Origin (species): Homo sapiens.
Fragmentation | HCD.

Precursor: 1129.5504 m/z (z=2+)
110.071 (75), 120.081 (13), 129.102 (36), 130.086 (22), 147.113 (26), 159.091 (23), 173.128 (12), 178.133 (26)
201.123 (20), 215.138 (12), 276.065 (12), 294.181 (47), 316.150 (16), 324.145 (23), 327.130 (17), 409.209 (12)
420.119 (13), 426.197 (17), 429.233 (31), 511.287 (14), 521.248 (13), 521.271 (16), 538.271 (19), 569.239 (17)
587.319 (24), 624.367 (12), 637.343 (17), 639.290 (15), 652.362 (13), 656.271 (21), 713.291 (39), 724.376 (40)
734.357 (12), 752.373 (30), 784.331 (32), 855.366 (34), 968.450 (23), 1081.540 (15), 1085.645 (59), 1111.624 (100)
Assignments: [(110.071, "H immonium"), (120.081, "F immonium"), (129.102, "y1-H2O"), (130.086, "y1-NH3"), (147.113, "y1"), (159.091, "W immonium"), (173.128, "a2"), (201.123, "b2"), (276.065, "int C(+57.02)D"), (294.181, "y2"), (316.150, "int SLD"), (324.145, "int WH"), (327.130, "int PN(+0.98)N"), (409.209, "y3"), (420.119, "int GSC(+57.02)D"), (426.197, "int PN(+0.98)NV"), (429.233, "b4"), (569.239, "y4"), (652.362, "int PN(+0.98)NVLL"), (656.271, "y5"), (713.291, "y6"), (724.376, "a6"), (734.357, "b6-H2O"), (752.373, "b6"), (784.331, "y7"), (855.366, "y8"), (968.450, "y9"), (1081.540, "y10")]
Candidates:
* LSLDWHPN(+0.98)NVLLAAGSC(+57.02)DFK (0.55)
* LSLDWHPNN(+0.98)VLLAAGSC(+57.02)DFK (0.35)
* LSLDWHPNNVLLAAGSC(+57.02)DFK via the M+1 peak (0.10)